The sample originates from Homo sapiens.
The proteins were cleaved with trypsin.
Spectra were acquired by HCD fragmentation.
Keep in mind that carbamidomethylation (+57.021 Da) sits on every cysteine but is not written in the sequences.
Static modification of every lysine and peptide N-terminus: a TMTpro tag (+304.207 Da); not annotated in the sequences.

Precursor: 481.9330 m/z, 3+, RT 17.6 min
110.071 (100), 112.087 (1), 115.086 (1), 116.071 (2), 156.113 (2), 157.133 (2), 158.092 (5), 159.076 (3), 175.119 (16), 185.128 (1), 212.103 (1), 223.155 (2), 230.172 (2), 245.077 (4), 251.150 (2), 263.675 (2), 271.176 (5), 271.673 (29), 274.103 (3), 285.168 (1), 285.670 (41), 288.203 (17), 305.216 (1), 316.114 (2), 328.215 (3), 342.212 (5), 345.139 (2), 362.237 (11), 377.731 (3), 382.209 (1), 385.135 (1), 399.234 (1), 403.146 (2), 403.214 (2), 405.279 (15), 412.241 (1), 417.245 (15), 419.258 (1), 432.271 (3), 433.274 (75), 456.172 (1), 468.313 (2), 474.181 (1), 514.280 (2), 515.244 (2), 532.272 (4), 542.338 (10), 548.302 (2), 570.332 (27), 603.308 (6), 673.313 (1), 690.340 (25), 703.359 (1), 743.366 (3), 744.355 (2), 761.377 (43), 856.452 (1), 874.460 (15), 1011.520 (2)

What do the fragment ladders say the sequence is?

From precursor m/z 481.9330 and charge 3+, the neutral mass comes to 1442.777 Da.

y series, read from the C-terminus, starting from water plus a proton (19.018):
y1 175.119: +156.101 = R
y2 288.203: +113.084 = L/I
y3 417.245: +129.042 = E
y4 532.272: +115.027 = D
y5 603.308: +71.036 = A
y6 690.340: +87.032 = S
y7 761.377: +71.037 = A
y8 874.460: +113.083 = L/I
y9 1011.520: +137.060 = H
Intact peptide (MH+) less the final y ion: 432.26 = possibly Q, or A + G, after taking off the terminal +304.21

b series (read from the N-terminus; start 1.007, a proton):
b1 362.237: +361.230 = G with the terminal +304.21
b2 433.274: +71.037 = A
b3 570.332: +137.058 = H

The peptide assignment is GAHLASADELR, for which the calculated mass is 1442.780 Da. The mass differences alone cannot distinguish L from I.

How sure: confident, 99%
Fragment ions: 110.07: Imm-H | 433.27: b2 | 761.38: y7 | 285.67: b3^2 | 570.33: b3 | 690.34: y6 | 288.20: y2 | 175.12: y1 | 405.28: a2 | 417.25: y3 | 874.46: y8 | 362.24: b1 | 542.34: a3 | 603.31: y5 | 342.21: b4^2 | 158.09: y1-17 | 271.18: y2-17 | 245.08: internal-DE | 532.27: y4 | 743.37: y7-18 | 274.10: internal-SAD | 159.08: internal-AS | 377.73: b5^2 | 157.13: internal-LA-28 | 223.16: internal-HL-28 | 744.36: y7-17 | 251.15: internal-HL | 403.15: internal-SADE | 316.11: internal-ADE | 1011.52: y9 | 514.28: b8^2 | 345.14: internal-ASAD | 515.24: y4-17 | 305.22: whole tag | 185.13: internal-LA | 399.23: y3-18 | 112.09: Imm-R-17 | 412.24: b6-18^2 | 673.31: y6-17 | 856.45: y8-18